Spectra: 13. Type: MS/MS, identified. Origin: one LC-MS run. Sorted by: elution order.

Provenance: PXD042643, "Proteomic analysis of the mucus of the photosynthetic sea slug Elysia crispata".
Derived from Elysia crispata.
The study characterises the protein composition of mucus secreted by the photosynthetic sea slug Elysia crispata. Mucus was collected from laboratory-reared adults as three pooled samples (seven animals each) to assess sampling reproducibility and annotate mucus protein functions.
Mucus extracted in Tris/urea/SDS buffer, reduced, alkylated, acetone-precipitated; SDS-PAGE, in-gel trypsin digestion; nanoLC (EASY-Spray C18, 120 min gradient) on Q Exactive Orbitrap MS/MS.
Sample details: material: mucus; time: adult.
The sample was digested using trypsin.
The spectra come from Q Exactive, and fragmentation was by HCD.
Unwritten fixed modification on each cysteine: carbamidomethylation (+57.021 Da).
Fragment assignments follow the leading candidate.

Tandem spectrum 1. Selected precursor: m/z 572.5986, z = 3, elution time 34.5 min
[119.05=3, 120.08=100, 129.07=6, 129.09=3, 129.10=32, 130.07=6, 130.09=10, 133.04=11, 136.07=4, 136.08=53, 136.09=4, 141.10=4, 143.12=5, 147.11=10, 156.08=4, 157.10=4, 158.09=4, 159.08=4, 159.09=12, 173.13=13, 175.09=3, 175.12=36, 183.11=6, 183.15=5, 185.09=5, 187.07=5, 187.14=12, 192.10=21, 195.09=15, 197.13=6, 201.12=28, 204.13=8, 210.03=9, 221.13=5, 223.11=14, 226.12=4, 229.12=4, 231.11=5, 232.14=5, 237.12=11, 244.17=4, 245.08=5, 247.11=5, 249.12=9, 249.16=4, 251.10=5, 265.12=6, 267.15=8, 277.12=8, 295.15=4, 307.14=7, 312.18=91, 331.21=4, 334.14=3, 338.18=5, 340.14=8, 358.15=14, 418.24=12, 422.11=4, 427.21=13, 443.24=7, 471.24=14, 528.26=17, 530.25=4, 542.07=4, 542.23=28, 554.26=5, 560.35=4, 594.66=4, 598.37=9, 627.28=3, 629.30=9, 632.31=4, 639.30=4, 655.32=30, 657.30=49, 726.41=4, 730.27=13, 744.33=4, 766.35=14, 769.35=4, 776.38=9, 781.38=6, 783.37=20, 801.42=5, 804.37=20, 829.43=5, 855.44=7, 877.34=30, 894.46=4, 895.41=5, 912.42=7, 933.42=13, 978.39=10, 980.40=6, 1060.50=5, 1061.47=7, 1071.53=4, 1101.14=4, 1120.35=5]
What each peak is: {"120.08": "imm(F)", "312.18": "y2", "136.08": "imm(Y)", "657.30": "b6", "175.12": "y1", "655.32": "y5", "201.12": "int. ID-CO", "542.23": "y4", "783.37": "y6", "804.37": "b7", "528.26": "b5", "195.09": "b2", "471.24": "b4", "766.35": "y6-NH3", "358.15": "b3", "427.21": "y3", "933.42": "b8", "249.12": "int. EF-CO", "629.30": "a6", "277.12": "int. EF", "340.14": "b3-H2O", "1061.47": "b9", "443.24": "a4", "912.42": "y7", "187.07": "int. GE", "895.41": "y7-NH3", "295.15": "y2-NH3", "159.08": "int. GE-CO", "530.25": "y8++", "639.30": "b6-H2O", "229.12": "int. ID", "158.09": "y1-NH3", "334.14": "int. GEF"}
Ranking: {"HGYIGEFEQIDDHR": 0.99}
Precursor error: +2.3 ppm | Intensity explained: 58% | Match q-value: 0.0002 | Neutral mass: 1714.774 Da

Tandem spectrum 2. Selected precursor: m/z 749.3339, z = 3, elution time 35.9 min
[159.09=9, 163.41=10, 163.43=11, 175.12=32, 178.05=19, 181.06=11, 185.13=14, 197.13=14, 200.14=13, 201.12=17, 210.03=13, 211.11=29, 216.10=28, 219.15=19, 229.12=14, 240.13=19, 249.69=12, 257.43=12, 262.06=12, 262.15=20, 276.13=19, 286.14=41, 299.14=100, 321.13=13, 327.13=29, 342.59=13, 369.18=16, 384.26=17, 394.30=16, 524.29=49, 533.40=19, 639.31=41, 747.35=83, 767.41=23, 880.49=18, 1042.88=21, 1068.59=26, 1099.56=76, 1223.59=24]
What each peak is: {"299.14": "a2", "524.29": "y4", "639.31": "y5", "175.12": "y1", "327.13": "b2", "1068.59": "y9", "767.41": "y6", "262.15": "y2", "880.49": "y7"}
Ranking: {"YYTSQSGDEM[Oxidation]TSLKDYVSR": 0.90}
Precursor error: -2.1 ppm | Intensity explained: 35% | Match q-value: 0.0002 | Neutral mass: 2244.980 Da

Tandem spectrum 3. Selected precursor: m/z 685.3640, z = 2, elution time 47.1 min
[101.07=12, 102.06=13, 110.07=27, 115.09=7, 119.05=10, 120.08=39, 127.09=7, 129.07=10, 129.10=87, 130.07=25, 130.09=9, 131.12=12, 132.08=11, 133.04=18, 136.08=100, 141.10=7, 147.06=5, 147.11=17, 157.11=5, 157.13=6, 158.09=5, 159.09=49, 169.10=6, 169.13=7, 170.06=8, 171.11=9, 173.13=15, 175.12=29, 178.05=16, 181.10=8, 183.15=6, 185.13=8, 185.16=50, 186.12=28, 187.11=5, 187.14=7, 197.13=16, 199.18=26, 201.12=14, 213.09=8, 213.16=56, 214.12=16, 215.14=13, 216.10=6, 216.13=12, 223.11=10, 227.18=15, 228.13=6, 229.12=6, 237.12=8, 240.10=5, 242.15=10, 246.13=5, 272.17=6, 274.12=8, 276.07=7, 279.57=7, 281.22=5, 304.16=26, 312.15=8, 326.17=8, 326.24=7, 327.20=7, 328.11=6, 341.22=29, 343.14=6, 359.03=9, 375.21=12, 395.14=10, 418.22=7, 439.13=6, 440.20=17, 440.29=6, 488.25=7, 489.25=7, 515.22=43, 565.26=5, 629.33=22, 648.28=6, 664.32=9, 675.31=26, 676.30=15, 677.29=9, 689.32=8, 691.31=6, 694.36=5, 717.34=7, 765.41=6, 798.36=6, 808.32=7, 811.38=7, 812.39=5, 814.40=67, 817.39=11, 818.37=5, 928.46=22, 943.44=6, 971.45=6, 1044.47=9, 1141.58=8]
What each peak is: {"129.10": "y1-H2O", "814.40": "y7", "213.16": "b2", "185.16": "a2", "147.11": "y1", "102.06": "imm(E)", "375.21": "y3", "130.09": "y1-NH3", "1044.47": "y9", "717.34": "y6", "326.24": "b3", "489.25": "y4", "943.44": "y8"}
Ranking: {"VLLTEPPMNPMK": 0.99}
Precursor error: -0.8 ppm | Intensity explained: 24% | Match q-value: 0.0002 | Neutral mass: 1368.713 Da

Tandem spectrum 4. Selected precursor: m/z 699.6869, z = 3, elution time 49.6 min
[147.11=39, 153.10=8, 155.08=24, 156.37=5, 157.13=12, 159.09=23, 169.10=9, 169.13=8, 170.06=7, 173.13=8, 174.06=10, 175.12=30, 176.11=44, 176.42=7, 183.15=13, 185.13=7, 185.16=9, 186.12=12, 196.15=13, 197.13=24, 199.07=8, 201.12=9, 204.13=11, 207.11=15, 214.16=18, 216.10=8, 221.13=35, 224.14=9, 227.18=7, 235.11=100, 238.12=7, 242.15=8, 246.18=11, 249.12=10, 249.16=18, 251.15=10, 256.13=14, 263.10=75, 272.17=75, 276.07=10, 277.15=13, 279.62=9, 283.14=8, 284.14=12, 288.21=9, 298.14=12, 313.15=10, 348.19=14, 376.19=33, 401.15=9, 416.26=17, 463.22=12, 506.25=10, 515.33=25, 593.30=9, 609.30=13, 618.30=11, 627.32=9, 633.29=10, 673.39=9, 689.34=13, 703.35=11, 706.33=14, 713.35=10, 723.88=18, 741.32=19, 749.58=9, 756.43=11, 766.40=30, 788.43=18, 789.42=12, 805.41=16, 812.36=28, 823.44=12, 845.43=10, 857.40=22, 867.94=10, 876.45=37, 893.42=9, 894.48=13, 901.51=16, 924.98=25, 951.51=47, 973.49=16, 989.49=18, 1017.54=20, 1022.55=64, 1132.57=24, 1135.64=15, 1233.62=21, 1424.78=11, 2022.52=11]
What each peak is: {"272.17": "y2", "876.45": "y15++", "221.13": "a2", "175.12": "y1", "924.98": "y16++", "723.88": "y12++", "973.49": "y8-NH3", "703.35": "y5-NH3", "845.43": "y7-NH3", "249.12": "b2"}
Ranking: {"FTPGTFTNQIQAAYREPR": 0.90}
Precursor error: -2.4 ppm | Intensity explained: 16% | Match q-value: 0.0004 | Neutral mass: 2096.039 Da

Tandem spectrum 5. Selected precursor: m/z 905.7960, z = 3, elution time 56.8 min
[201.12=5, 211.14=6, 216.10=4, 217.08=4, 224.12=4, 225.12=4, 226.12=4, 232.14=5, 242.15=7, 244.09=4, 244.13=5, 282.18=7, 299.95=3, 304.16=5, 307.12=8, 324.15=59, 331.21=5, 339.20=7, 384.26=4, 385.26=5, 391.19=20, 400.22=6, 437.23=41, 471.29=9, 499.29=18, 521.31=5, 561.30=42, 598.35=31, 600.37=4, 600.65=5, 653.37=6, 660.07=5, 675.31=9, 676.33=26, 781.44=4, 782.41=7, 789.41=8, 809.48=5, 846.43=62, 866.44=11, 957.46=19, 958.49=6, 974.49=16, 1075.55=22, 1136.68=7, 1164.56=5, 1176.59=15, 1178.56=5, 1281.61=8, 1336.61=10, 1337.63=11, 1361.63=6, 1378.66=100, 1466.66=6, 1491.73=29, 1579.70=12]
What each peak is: {"846.43": "y8", "561.30": "y5", "598.35": "b6", "676.33": "y6", "391.19": "y3", "957.46": "y9-NH3", "499.29": "b5", "974.49": "y9", "1176.59": "y11", "1579.70": "y14", "1336.61": "y12", "471.29": "a5", "789.41": "y7", "282.18": "int. PLA", "242.15": "int. LAG", "339.20": "b7-H2O++", "211.14": "int. PL", "400.22": "b4", "1178.56": "y23-NH3++", "201.12": "int. SI", "304.16": "y2", "244.13": "y4-NH3++", "384.26": "int. KGVV", "217.08": "int. SE", "244.09": "int. NE", "216.10": "int. AGS"}
Ranking: {"VDKGVVPLAGSINECTTQGLDGLSER": 0.99}
Precursor error: +4.3 ppm | Intensity explained: 47% | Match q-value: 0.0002 | Neutral mass: 2714.366 Da

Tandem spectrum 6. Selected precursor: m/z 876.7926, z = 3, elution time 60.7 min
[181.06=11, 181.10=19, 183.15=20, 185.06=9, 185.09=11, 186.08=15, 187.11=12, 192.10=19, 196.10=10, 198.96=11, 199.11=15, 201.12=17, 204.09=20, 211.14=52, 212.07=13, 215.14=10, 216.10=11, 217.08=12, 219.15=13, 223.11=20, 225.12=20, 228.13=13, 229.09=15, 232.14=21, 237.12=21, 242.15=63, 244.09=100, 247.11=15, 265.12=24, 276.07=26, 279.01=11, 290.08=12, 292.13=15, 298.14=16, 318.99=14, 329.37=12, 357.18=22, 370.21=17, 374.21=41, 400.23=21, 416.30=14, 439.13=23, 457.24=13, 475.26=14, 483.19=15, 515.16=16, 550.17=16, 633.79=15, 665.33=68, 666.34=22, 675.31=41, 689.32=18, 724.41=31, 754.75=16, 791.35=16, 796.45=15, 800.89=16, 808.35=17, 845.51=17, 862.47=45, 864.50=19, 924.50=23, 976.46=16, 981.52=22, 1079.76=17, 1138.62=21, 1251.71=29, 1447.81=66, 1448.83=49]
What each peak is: {"244.09": "b2", "1447.81": "y13", "724.41": "y6", "1251.71": "y11", "924.50": "y8", "357.18": "b3", "1138.62": "y10", "400.23": "y3", "192.10": "y3-NH3++", "689.32": "b12++", "370.21": "int. QLQ", "298.14": "int. EAP", "216.10": "a2"}
Ranking: {"DQLQTISEEHPVLLTEAPLNPQR": 0.90}
Precursor error: +0.2 ppm | Intensity explained: 26% | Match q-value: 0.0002 | Neutral mass: 2627.356 Da

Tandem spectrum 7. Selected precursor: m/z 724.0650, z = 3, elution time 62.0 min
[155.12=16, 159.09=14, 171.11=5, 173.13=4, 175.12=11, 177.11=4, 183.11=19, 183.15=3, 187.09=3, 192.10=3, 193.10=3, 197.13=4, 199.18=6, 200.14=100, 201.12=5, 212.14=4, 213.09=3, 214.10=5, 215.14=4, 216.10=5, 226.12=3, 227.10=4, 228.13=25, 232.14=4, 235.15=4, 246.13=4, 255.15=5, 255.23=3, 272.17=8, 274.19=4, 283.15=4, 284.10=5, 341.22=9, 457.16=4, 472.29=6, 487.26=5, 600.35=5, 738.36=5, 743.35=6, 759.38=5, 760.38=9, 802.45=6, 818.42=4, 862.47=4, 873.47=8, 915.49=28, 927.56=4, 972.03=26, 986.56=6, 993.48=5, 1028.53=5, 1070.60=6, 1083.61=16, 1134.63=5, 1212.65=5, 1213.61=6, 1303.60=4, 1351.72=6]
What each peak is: {"200.14": "a2", "915.49": "y16++", "972.03": "y17++", "228.13": "b2", "183.11": "int. TV-H2O", "1083.61": "y9", "175.12": "y1", "760.38": "y6", "341.22": "b3", "272.17": "y2", "873.47": "y7", "472.29": "y4", "986.56": "y8", "1351.72": "y11-NH3", "743.35": "y6-NH3", "802.45": "b8", "255.15": "y2-NH3", "201.12": "int. TV", "600.35": "y5", "1212.65": "y10", "216.10": "int. QS", "171.11": "int. LG", "227.10": "int. EP", "173.13": "int. TV-CO"}
Ranking: {"NILGGTVFREPIICQSIPR": 0.99}
Precursor error: +0.2 ppm | Intensity explained: 67% | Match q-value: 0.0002 | Neutral mass: 2169.173 Da

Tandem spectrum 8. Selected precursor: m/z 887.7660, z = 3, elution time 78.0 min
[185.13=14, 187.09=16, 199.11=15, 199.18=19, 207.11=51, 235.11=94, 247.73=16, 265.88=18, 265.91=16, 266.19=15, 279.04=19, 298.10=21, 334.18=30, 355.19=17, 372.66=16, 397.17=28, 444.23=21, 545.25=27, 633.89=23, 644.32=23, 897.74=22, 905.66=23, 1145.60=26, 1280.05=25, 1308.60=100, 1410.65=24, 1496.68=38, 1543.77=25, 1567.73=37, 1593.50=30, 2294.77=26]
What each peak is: {"1308.60": "y10", "235.11": "b2", "207.11": "a2", "1496.68": "y12", "1567.73": "y13", "334.18": "b3", "545.25": "y4", "644.32": "y5", "199.11": "int. TP", "185.13": "int. LA"}
Ranking: {"YAVWFGGSLLASTPEFYQVCHTK": 0.90}
Precursor error: +1.1 ppm | Intensity explained: 49% | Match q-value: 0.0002 | Neutral mass: 2660.276 Da

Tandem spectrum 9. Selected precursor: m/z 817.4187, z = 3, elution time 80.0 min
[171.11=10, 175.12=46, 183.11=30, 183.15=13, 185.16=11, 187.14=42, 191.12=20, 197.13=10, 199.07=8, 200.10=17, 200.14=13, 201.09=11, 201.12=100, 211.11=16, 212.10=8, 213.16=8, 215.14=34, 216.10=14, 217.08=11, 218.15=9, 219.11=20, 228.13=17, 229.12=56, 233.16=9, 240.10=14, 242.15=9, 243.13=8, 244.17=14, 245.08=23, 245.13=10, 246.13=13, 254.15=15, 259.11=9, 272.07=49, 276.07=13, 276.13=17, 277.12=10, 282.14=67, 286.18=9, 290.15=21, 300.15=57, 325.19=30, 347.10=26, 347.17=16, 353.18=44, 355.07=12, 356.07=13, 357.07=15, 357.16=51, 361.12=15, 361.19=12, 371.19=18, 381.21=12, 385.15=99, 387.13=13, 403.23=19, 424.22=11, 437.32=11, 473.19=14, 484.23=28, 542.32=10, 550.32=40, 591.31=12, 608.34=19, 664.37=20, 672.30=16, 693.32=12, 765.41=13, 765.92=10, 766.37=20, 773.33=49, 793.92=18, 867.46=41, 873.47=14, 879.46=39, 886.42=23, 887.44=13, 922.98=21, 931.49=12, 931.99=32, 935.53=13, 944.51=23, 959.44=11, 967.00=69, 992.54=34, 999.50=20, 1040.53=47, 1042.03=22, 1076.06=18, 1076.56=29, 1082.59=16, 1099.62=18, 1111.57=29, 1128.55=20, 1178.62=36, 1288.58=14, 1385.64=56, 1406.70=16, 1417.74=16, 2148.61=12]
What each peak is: {"201.12": "a2", "967.00": "y17++", "282.14": "b3-H2O", "300.15": "b3", "229.12": "b2", "1040.53": "y18++", "175.12": "y1", "353.18": "b4-H2O", "867.46": "y15++", "550.32": "y9++", "1076.56": "y19++ isotope", "1111.57": "y20++", "290.15": "int. AAF", "922.98": "y16-NH3++", "664.37": "y11++", "1099.62": "y9", "371.19": "b4", "1076.06": "y19++", "793.92": "y14++", "1082.59": "y9-NH3", "211.11": "b2-H2O", "347.17": "int. FAQ", "765.41": "y13++", "931.49": "y16++", "361.19": "int. AAFA", "242.15": "int. VAA"}
Ranking: {"EVAAFAQFGSDLDQATQNLLRR": 0.99}
Precursor error: -0.3 ppm | Intensity explained: 37% | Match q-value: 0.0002 | Neutral mass: 2449.234 Da

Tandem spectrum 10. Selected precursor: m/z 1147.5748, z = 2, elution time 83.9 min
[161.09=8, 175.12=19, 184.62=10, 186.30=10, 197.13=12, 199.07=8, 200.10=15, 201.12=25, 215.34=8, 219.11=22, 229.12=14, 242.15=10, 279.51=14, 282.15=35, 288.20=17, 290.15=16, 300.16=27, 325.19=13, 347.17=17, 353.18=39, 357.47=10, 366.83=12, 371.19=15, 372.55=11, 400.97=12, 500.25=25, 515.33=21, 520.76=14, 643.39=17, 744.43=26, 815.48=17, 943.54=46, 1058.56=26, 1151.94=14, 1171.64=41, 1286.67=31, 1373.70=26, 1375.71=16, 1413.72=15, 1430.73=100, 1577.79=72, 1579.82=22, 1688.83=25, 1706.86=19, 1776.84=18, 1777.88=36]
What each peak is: {"1430.73": "y13", "1577.79": "y14", "943.54": "y8", "1171.64": "y10", "353.18": "b4-H2O", "282.15": "b3-H2O", "1286.67": "y11", "300.16": "b3", "1373.70": "y12", "1058.56": "y9", "744.43": "y6", "1688.83": "y15-NH3", "201.12": "a2", "500.25": "b5-H2O", "219.11": "int. AF", "515.33": "y4", "175.12": "y1", "815.48": "y7", "288.20": "y2", "643.39": "y5", "347.17": "int. FAQ", "290.15": "int. AAF", "1413.72": "y13-NH3", "371.19": "b4", "200.10": "int. AQ", "229.12": "b2", "242.15": "int. VAA"}
Ranking: {"EVAAFAQFGSDLDQATQNLLR": 0.99}
Precursor error: +0.5 ppm | Intensity explained: 74% | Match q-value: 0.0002 | Neutral mass: 2293.135 Da

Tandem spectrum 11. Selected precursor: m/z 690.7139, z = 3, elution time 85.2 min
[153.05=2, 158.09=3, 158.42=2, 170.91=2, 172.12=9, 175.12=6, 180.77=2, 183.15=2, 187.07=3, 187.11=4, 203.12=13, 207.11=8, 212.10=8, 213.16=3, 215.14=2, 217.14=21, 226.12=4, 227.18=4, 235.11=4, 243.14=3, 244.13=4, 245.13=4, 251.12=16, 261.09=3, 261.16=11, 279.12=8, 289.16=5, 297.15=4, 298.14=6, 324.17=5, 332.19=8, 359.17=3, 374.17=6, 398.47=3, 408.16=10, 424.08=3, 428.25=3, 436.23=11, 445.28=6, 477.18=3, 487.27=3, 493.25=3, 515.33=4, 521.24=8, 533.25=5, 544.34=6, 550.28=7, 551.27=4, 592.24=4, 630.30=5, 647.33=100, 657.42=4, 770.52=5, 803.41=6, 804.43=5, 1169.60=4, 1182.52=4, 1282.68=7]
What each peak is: {"217.14": "a2", "261.16": "y2", "332.19": "y3", "445.28": "y4", "544.34": "y5", "804.43": "b14-H2O++", "770.52": "y7", "245.13": "b2", "244.13": "y2-NH3", "657.42": "y6", "359.17": "b3", "428.25": "y4-NH3"}
Ranking: {"MLNEDELRDAILLVLANK": 0.90}
Precursor error: +0.4 ppm | Intensity explained: 20% | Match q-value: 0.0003 | Neutral mass: 2069.120 Da

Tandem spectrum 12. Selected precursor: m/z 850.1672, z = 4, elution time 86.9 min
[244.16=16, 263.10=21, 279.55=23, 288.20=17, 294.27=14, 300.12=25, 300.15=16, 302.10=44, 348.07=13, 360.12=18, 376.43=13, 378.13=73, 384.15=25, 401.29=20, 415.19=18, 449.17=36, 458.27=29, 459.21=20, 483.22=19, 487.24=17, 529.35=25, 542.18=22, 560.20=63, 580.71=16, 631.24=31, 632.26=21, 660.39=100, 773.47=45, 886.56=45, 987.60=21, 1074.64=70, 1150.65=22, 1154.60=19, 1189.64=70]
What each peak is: {"660.39": "y5", "378.13": "int. FDD", "1074.64": "y9", "560.20": "b5-H2O", "773.47": "y6", "886.56": "y7", "302.10": "int. DDA", "449.17": "int. AFDD", "631.24": "b6-H2O", "529.35": "y4", "987.60": "y8", "263.10": "int. FD", "401.29": "y3", "288.20": "y2", "300.15": "int. DAI"}
Ranking: {"EAFDDAITDLEKLQESDCKDSTLIMQLLR": 0.90}
Precursor error: -0.9 ppm | Intensity explained: 60% | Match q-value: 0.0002 | Neutral mass: 3396.640 Da

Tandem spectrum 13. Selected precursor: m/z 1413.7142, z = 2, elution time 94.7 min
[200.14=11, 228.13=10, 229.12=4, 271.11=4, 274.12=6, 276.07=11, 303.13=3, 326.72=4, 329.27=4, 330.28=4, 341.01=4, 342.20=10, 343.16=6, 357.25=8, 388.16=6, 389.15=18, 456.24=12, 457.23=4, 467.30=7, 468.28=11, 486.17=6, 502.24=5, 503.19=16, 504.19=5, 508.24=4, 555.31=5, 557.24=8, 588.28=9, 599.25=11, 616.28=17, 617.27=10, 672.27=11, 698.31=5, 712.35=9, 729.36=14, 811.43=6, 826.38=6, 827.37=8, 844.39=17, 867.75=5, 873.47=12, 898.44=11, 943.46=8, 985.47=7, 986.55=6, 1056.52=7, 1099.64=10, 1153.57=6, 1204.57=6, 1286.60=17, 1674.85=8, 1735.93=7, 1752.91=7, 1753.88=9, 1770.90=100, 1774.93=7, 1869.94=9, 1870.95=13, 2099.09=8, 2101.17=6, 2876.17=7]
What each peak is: {"1770.90": "y16", "389.15": "int. LCD", "844.39": "b7", "616.28": "b5", "503.19": "b4", "729.36": "b6", "1870.95": "y17 isotope", "873.47": "y8", "599.25": "b5-NH3", "200.14": "a2", "468.28": "y4-NH3", "276.07": "int. CD", "342.20": "int. DLI", "228.13": "b2", "1099.64": "y10", "1753.88": "y16-NH3", "1869.94": "y17", "588.28": "a5", "357.25": "y3", "557.24": "int. PGLCE", "827.37": "b7-NH3", "1752.91": "y16-H2O", "467.30": "y4-H2O", "826.38": "b7-H2O", "343.16": "int. VDQ", "274.12": "int. LC", "986.55": "y9", "486.17": "b4-NH3", "388.16": "b3", "229.12": "int. DL"}
Ranking: {"NLCDLIDLVPGLCEDLLSSVDQPLK": 0.99}
Precursor error: -1.9 ppm | Intensity explained: 65% | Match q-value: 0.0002 | Neutral mass: 2825.414 Da